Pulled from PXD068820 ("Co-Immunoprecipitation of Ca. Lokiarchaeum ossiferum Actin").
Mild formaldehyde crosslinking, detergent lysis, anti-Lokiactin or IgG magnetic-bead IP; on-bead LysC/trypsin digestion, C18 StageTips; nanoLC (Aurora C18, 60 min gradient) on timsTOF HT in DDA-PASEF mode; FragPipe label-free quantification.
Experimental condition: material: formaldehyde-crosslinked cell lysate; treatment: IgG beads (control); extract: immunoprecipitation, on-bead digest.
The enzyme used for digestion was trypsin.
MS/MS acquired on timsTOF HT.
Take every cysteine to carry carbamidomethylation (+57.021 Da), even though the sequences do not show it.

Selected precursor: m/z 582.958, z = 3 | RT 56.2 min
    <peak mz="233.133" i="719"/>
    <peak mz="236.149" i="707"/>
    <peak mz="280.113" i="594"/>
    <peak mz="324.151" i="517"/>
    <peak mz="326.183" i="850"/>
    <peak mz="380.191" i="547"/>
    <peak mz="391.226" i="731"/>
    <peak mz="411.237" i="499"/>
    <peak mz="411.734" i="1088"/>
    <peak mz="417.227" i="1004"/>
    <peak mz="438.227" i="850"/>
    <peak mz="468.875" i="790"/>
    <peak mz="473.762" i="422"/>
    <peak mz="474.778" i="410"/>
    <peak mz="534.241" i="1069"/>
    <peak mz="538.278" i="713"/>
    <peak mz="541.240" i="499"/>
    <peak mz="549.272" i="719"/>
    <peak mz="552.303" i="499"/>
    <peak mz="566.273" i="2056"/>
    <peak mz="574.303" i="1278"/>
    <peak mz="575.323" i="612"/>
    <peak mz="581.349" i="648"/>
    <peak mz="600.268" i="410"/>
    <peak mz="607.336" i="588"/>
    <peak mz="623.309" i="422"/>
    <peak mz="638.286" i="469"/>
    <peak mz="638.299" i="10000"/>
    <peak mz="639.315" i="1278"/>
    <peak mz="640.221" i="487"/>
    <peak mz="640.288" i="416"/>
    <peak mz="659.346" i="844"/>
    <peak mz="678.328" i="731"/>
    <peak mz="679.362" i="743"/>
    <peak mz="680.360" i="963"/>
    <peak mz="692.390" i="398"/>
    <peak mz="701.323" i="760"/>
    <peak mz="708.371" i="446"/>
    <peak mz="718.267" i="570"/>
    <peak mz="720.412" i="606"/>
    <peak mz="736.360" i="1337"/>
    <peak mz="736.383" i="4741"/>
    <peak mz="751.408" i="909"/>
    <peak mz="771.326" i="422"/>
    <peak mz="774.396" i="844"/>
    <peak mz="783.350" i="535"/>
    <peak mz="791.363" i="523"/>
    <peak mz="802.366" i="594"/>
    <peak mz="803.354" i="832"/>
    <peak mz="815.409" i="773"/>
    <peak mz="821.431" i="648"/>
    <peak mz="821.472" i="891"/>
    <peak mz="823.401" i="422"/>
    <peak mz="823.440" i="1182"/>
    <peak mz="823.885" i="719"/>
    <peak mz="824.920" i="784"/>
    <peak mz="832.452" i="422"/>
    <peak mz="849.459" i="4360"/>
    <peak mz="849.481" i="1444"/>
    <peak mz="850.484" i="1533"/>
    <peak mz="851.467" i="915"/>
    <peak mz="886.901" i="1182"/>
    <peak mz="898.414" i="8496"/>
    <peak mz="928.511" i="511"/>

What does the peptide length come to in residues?
The peptide has 14 residues.

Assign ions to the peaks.
541.240 = y4+, 638.299 = y5+ +P, 898.414 = y7+ +PY, 380.191 = b3+ +ELH, 566.273 = b4+ +W, 679.362 = b5+ +I, 736.383 = b6+ +G, 849.459 = b7+ +I, 473.762 = b8++ +P, 783.350 = y6-H2O+, 928.511 = b8-H2O+, 538.278 = a4+, 821.472 = a7+

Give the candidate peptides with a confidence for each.
ELHWIGIPYPCFSK
Certainty: firm

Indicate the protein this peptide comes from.
Aminopeptidase (NEF87_002142, A0ABY6HQT5), residues 134 to 147.